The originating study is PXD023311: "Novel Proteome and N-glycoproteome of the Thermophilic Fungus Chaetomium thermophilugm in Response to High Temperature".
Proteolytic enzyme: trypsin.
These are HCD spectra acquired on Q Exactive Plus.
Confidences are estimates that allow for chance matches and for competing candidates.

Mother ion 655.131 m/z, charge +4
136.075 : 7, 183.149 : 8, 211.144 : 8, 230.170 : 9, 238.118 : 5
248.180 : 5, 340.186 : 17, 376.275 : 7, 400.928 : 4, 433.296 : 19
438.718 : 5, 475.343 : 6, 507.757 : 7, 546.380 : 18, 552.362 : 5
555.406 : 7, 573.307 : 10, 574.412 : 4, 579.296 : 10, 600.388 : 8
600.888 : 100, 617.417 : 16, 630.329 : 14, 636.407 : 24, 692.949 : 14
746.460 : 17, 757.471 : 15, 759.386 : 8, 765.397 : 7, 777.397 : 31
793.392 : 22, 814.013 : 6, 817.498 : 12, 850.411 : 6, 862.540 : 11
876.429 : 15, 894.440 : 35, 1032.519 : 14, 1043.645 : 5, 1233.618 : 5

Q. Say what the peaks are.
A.
y1	376.275
y2	475.343
y3	574.412
y6^2+	552.362
y7^2+	600.888
y7^3+	400.928
y8^2+	636.407
y9^2+	692.949
y10^2+	757.471
y11^2+	814.013
y12^2+	862.540
b3	573.307
b4	630.329
b5	793.392
b6	894.440
b9	1233.618
b6-H2O	876.429
a5	765.397
PL-CO internal	183.149
PL internal	211.144
PLE internal	340.186
imm Y	136.075
cleaved tag	230.170

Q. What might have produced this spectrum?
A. [+229.1629]-DIDGYTPLELAPGK[+229.1629]DVVK[+229.1629]
Probability: 0.99

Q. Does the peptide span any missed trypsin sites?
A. The missed-cleavage count is 1, with no cut after K14.

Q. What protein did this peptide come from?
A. Putative proteasome regulatory protein (CTHT_0008900, G0S065, Chaetomium thermophilum), residues 208 to 225.